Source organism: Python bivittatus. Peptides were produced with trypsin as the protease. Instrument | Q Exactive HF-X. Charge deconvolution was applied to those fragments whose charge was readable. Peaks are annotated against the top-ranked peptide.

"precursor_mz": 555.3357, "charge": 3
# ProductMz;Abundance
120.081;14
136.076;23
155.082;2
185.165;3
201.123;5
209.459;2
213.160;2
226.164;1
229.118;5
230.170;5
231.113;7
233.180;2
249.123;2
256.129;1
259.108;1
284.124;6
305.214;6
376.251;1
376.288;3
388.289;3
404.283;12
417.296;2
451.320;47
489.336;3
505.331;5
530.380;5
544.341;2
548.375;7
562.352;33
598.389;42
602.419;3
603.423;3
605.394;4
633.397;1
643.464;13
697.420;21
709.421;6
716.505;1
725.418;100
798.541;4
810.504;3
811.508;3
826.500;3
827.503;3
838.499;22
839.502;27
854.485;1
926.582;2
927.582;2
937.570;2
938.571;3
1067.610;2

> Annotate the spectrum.
y1 = 451.32; y1++ = 226.16; y2 = 598.39; y4 = 826.50; b1 = 404.28; b2 = 505.33; b3 = 562.35; b4 = 725.42; b5 = 838.50; b6 = 937.57; y3-H2O = 709.42; b3-H2O = 544.34; a1 = 376.29; a4 = 697.42; a5 = 810.50; internal-LV-CO = 185.17; internal-VE-CO = 201.12; internal-LV = 213.16; internal-VE = 229.12; immonium F = 120.08; immonium Y = 136.08; cleaved tag = 305.21; a5 13C = 811.51

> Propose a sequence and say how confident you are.
(+304.21)-VTGYLVEFK(+304.21) (confidence 0.99)

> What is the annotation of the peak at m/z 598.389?
The peak at m/z 598.389 is y2: the last 2 residues (FK), charge 1+.

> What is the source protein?
Titin (TTN, A0A9F5I8Y1), residues 15747 to 15755.